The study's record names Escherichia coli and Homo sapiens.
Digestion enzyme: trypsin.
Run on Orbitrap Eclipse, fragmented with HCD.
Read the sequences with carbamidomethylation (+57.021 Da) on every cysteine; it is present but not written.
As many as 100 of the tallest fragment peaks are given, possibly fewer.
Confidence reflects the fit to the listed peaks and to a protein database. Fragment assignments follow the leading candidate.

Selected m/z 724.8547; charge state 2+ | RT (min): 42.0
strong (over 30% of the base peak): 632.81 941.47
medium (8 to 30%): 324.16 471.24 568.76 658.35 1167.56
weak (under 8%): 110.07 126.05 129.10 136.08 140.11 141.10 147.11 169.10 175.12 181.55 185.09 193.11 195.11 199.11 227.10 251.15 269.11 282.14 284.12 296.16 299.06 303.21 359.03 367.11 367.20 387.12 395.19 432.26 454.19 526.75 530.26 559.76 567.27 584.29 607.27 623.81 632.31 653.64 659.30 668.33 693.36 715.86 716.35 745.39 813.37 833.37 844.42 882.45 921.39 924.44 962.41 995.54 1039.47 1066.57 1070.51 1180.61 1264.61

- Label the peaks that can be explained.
  129.10 -> y1-H2O | 141.10 -> int AP-CO | 147.11 -> y1 | 169.10 -> int AP | 185.09 -> b2 | 195.11 -> int PP | 199.11 -> int PE-CO | 227.10 -> int PE | 282.14 -> b3 | 284.12 -> int EPG | 303.21 -> y2 | 324.16 -> int PPE | 395.19 -> int APPE | 432.26 -> y3 | 471.24 -> y8²⁺ | 526.75 -> y9-H2O²⁺ | 584.29 -> y10²⁺ | 607.27 -> int PPEPGE | 623.81 -> y11-H2O²⁺ | 632.81 -> y11²⁺ | 658.35 -> y5 | 668.33 -> y12²⁺ | 844.42 -> y7 | 924.44 -> y8-NH3 | 941.47 -> y8 | 1070.51 -> y9 | 1167.56 -> y10 | 1264.61 -> y11

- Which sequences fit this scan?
  [Acetyl]-AAPPEPGEPEERK - firm, 99%

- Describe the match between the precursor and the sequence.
  Error in ppm: +0.4 (calculated m/z 724.8544).

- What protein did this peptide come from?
  Cytochrome c oxidase assembly protein COX20, mitochondrial (COX20, Q5RI15, Homo sapiens), residues 2 to 14.